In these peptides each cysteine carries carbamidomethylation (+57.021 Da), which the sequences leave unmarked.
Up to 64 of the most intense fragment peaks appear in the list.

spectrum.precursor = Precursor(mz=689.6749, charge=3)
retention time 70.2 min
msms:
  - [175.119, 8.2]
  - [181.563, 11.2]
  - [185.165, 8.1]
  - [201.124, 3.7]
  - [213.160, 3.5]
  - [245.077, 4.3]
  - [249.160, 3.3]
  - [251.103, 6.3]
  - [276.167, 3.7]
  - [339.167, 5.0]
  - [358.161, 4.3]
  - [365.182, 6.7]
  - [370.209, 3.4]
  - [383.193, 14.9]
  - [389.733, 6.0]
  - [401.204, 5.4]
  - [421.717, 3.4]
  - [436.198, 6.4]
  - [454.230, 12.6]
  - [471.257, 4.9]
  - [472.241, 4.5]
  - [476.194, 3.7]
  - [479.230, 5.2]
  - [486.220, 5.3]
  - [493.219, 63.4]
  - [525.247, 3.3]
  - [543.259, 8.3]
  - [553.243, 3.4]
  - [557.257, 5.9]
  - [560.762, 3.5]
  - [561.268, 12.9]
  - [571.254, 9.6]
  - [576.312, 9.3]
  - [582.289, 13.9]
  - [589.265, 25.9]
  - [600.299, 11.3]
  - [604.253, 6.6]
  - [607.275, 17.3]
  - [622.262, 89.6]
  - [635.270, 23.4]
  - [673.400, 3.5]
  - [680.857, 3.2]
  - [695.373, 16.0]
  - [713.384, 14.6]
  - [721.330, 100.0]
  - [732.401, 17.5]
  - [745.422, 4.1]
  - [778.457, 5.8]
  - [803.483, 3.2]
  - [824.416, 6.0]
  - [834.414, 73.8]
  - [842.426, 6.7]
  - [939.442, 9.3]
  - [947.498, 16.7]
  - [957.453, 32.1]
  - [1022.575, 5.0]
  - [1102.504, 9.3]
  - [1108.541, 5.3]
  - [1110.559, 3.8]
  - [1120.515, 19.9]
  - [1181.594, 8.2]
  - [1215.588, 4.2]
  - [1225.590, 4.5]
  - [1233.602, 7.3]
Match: ETK(ac)AQLEDYLLVEGCTR
Probability correct: 0.50
Competing matches: (ac)-ETKAQLEDYLLVEGCTR [0.50]
The doubt is over which residue is modified.
Organism: Saccharomyces cerevisiae
Assigned peaks, taking the likeliest candidate: 175.119 y1, 185.165 internal LV-CO, 213.160 internal LV, 245.077 internal ED, 276.167 y2, 358.161 internal LED, 370.209 internal K(ac)AQ, 383.193 b3-H2O, 401.204 b3, 421.717 b7++, 436.198 y3, 454.230 b4-H2O, 471.257 internal TK(ac)AQ, 472.241 b4, 476.194 y4-NH3, 479.230 b8++, 486.220 internal QLED, 493.219 y4, 560.762 b9++, 582.289 b5-H2O, 600.299 b5, 604.253 y5-H2O, 622.262 y5, 695.373 b6-H2O, 713.384 b6, 721.330 y6, 824.416 b7-H2O, 834.414 y7, 842.426 b7, 939.442 b8-H2O, 947.498 y8, 957.453 b8, 1102.504 b9-H2O, 1110.559 y9, 1120.515 b9, 1215.588 b10-H2O, 1225.590 y10, 1233.602 b10

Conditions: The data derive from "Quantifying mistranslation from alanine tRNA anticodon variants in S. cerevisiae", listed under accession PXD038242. The sample originates from Saccharomyces cerevisiae. Recorded for this sample: material: cells; medium: medium lacking leucine and uracil. Peptides were generated by digestion with trypsin. The measurements used Orbitrap Eclipse as the mass spectrometer and HCD for fragmentation.